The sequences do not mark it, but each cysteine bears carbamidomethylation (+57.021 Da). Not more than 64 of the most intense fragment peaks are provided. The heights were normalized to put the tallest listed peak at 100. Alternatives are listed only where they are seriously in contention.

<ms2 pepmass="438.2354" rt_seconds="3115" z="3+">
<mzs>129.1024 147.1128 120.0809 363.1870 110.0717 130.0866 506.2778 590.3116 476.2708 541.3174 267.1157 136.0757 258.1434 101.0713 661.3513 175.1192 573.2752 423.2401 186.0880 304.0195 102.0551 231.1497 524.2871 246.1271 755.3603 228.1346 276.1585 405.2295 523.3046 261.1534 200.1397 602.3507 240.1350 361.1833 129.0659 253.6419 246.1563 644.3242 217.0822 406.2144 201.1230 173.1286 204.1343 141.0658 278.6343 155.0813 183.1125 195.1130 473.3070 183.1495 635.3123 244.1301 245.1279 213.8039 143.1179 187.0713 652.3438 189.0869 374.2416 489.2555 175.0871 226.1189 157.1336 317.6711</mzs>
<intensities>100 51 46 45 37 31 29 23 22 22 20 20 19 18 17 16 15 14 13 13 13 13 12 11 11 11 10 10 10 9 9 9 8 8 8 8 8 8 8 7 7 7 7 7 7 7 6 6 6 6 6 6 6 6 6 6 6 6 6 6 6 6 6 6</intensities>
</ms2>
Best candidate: KFFTQANLSEK [99%]
PTMs: none | Monoisotopic mass: 1311.6823 Da | Explained intensity: 62% | Cleavages seen: 8 of 10 | Residues the ladder does not order: K1-F3
Interpreted peaks:
ion	m/z
y1	147.1128
y2	276.1585
y3	363.1870
y4	476.2708
y5	590.3116
y6	661.3513
b3	423.2401
b4	524.2871
b5	652.3438
y1-H2O	129.1024
y1-NH3	130.0866
y2-H2O	258.1434
y6-NH3	644.3242
b3-H2O	405.2295
b3-NH3	406.2144
b4-H2O	506.2778
b4-H2O(2+)	253.6419
b5-NH3	635.3123
b5-H2O(2+)	317.6711
LS-CO internal	173.1286
LS-H2O internal	183.1125
AN internal	186.0880
SE-CO internal	189.0869
NL-CO internal	200.1397
LS internal	201.1230
SE internal	217.0822
NL internal	228.1346
immonium Q	101.0713
immonium E	102.0551
immonium F	120.0809

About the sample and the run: Species of origin: Helicobacter cinaedi CCUG 18818 = ATCC BAA-847. Conditions of this sample: strain: ATCC BAA-847. Digested with trypsin. The experiment used Q Exactive HF as its mass spectrometer.